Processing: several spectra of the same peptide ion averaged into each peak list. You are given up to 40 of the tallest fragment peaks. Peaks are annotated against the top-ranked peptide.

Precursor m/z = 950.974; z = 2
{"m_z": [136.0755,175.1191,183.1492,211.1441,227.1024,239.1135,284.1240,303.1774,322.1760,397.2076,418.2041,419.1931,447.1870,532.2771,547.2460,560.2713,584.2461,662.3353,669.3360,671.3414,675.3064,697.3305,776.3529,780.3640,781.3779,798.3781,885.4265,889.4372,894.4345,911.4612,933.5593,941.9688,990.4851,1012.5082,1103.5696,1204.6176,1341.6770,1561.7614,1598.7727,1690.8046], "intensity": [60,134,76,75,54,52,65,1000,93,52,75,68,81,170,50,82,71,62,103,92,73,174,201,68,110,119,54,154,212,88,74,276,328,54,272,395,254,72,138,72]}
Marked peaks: 175.1191: y1 +R; 303.1774: y2 +Q; 418.2041: y3 +D; 547.2460: y4 +E; 675.3064: y5 +Q; 776.3529: y6 +T; 889.4372: y7 +L; 990.4851: y8 +T; 1103.5696: y9 +L; 1204.6176: y10 +T; 1341.6770: y11 +H; 671.3414: y11 2+; 1561.7614: y13 +GY; 781.3779: y13 2+; 1690.8046: y14 +E; 894.4345: y15 2+ +P; 211.1441: b2 +LP; 397.2076: b4 +EG; 560.2713: b5 +Y; 697.3305: b6 +H; 798.3781: b7 +T; 911.4612: b8 +L; 1012.5082: b9 +T; 1598.7727: b14; 662.3353: y11-H2O 2+; 885.4265: y15-H2O 2+; 322.1760: b3-H2O; 780.3640: b7-H2O; 669.3360: b12-NH3 2+; 183.1492: a2; 532.2771: a5; 941.9688: parent-H2O 2+; 227.1024: PE internal; 239.1135: HT internal; 284.1240: PEG internal; 447.1870: PEGY internal; 584.2461: PEGYH internal; 136.0755: Y immonium
Suggested sequence: LPEGYHTLTLTQEDQR (prob. 99%)
Molecular formula: C82H129N23O29 | Calculated mass: 1899.9327 Da | Explained intensity: 98% | Cleavages seen: 15 of 15 | Order not fixed by the main ion series: none

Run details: Species sampled: Escherichia coli. Fragmentation method: HCD.